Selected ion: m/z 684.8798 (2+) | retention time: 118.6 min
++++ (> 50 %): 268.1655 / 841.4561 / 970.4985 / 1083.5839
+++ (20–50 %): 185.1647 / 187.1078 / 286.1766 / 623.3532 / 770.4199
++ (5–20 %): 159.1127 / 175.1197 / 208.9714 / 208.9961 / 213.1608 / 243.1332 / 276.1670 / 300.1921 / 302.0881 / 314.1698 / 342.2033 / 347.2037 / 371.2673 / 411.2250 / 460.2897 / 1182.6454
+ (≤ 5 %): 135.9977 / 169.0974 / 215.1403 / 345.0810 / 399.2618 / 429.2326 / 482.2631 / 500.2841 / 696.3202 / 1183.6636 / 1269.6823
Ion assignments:
  175.1197 y1 +R
  276.1670 y2 +T
  347.2037 y3 +A
  460.2897 y4 +L
  623.3532 y5 +Y
  770.4199 y6 +F
  841.4561 y7 +A
  970.4985 y8 +E
  1083.5839 y9 +L
  1182.6454 y10 +V
  1269.6823 y11 +S
  187.1078 b2 +VS
  286.1766 b3 +V
  399.2618 b4 +L
  169.0974 b2-H2O
  268.1655 b3-H2O
  159.1127 a2
  371.2673 a4
  185.1647 int VL-CO
  213.1608 int VL
  215.1403 int LE-CO
  243.1332 int LE
  300.1921 int SVL
  314.1698 int LEA
  342.2033 int VLE
  429.2326 int SVLE
Interpretation: VSVLEAFYLATR
Probability correct: 99%
Alternative assignments: none
Modifications: none
Chemical formula: C64H101N15O18
Calculated monoisotopic mass: 1367.7449 Da
Error: +0.1 ppm
Share of listed intensity explained: 89%
Cleavages seen: 11 of 11
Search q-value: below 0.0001
Precursor neutral mass: 1367.745 Da

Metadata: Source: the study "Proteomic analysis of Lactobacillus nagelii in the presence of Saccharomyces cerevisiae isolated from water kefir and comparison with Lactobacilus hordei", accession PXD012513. Experimental condition: organism: Liquorilactobacillus hordei; strain: TMW 1.1822; material: whole culture cells; treatment: none (single culture); time: 10 hour; medium: water kefir medium. Digestion: trypsin. MS instrument: Q Exactive HF | fragmentation: HCD.